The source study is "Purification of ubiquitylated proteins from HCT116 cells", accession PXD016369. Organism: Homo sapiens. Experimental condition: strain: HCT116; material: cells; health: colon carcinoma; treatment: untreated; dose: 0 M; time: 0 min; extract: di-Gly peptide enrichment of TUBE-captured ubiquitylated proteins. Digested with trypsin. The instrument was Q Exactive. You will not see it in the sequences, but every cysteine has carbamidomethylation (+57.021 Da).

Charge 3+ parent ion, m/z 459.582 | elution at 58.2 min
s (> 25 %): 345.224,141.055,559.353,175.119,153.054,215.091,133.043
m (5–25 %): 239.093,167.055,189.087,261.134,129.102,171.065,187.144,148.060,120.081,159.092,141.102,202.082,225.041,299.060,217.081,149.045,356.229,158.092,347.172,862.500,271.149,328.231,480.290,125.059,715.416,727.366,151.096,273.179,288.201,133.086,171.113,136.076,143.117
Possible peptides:
1) K(+114.04)ITSNCTIGLR: 0.99
Modified residues: a diglycine remnant of ubiquitin on K1
Monoisotopic mass: 1375.7242 Da
Matched intensity: 36%
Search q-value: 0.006
From protein: Ubiquitin carboxyl-terminal hydrolase 22 (USP22, Q9UPT9)
Protein positions: 166-176
Species: Homo sapiens
Neutral mass: 1375.724 Da
Residues whose order the peaks leave open: K1-I2, T3-C6, T7-I8
Peaks accounted for: y3 = 345.224, y5 = 559.353, y1 = 175.119, immonium C(cam) = 133.043, b2 = 356.229, y1-NH3 = 158.092, a2 = 328.231, y2 = 288.201